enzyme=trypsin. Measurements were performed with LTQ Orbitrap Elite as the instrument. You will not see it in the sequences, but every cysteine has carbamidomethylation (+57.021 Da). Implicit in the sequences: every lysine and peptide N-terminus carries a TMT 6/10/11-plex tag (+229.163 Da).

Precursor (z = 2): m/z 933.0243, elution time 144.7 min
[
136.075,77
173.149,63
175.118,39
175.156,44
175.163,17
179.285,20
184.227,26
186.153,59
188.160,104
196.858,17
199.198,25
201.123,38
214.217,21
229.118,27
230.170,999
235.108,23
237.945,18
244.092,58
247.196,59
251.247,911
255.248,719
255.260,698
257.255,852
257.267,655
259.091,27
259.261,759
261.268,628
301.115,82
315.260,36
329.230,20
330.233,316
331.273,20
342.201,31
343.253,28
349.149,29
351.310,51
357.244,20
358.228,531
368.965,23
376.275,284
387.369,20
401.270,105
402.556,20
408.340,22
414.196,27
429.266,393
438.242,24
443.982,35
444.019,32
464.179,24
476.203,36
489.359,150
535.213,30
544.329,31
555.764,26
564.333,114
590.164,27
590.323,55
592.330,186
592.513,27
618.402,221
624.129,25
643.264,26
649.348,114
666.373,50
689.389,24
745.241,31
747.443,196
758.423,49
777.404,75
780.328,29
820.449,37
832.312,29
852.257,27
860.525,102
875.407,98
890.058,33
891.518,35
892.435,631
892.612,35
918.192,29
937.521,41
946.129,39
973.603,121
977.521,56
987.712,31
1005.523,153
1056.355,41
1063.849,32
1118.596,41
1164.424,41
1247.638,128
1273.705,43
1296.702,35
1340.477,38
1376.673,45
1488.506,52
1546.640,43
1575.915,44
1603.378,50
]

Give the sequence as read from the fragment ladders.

From precursor m/z 933.0243 and charge 2+, the neutral mass comes to 1864.034 Da.

We read the y series from the C-terminus, starting from water plus a proton (19.018):
y1 376.275: +357.257 = K(+229.16)
y2 489.359: +113.084 = L/I
y3 618.402: +129.043 = E
y4 747.443: +129.041 = E
y5 860.525: +113.082 = L/I
y6 973.603: +113.078 = L/I
y 1273.705: +300.102 = a stretch of undetermined residues
Beyond the last y ion, up to the whole peptide (MH+): 591.34 = a stretch of undetermined residues

Take a proton (1.007) as the start and read the b series from the N-terminus:
b1 358.228: +357.221 = Q with the terminal +229.16
b2 429.266: +71.038 = A
b3 592.330: +163.064 = Y
b4 649.348: +57.018 = G
b5 777.404: +128.056 = Q
b6 892.435: +115.031 = D
b7 1005.523: +113.088 = L/I
b8 1118.596: +113.073 = L/I
b9 1247.638: +129.042 = E
b10 1376.673: +129.035 = E
End of the b ladder to MH+ - H2O: 470.36 = tentatively K(+229.16) + L/I, order unknown

Peptide matched to the spectrum: QAYGQDLIEELK, computed mass 1864.035 Da. The masses do not tell L from I, so that choice is not read from the ladders.

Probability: 99%
Fragment ions: 136.08: immonium Y; 230.17: cleaved tag; 301.12: int(GQD); 330.23: a1; 342.20: int(DLI); 349.15: int(YGQ); 358.23: b1; 376.28: y1; 401.27: a2; 414.20: int(GQDL); 429.27: b2; 464.18: int(YGQD); 489.36: y2; 564.33: a3; 592.33: b3; 618.40: y3; 649.35: b4; 747.44: y4; 777.40: b5; 860.53: y5; 875.41: b6-17; 892.44: b6; 973.60: y6; 977.52: a7; 1005.52: b7; 1118.60: b8; 1247.64: b9; 1273.71: y9; 1376.67: b10